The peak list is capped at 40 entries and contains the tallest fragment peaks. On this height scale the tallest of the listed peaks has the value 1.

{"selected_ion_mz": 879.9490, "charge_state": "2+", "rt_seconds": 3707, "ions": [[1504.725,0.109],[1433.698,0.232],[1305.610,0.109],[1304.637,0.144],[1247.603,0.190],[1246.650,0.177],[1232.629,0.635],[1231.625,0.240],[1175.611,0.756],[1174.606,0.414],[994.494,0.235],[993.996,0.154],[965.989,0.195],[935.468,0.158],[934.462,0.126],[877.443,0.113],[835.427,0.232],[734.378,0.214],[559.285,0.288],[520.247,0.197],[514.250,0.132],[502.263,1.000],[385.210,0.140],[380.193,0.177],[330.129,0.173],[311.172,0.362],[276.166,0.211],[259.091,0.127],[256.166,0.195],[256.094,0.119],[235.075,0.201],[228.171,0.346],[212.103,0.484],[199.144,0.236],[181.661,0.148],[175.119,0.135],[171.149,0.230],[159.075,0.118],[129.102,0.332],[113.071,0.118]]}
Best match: [+57.0215]-VVEEAPSIFLDPETR 55% or VVE[+57.0215]EAPSIFLDPETR 20%
The fragments leave the site open.
Precursor neutral mass: 1757.883 Da
Matched peaks under the best match: 129.102 a1; 175.119 y1; 228.171 a2; 256.166 b2; 276.166 y2; 330.129 int. EEA; 385.210 b3; 502.263 y4; 514.250 b4; 877.443 y7; 1174.606 y10

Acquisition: The sample material stems from Mus musculus. The protease used was trypsin. Mass spectrometer Orbitrap Eclipse, fragmentation HCD.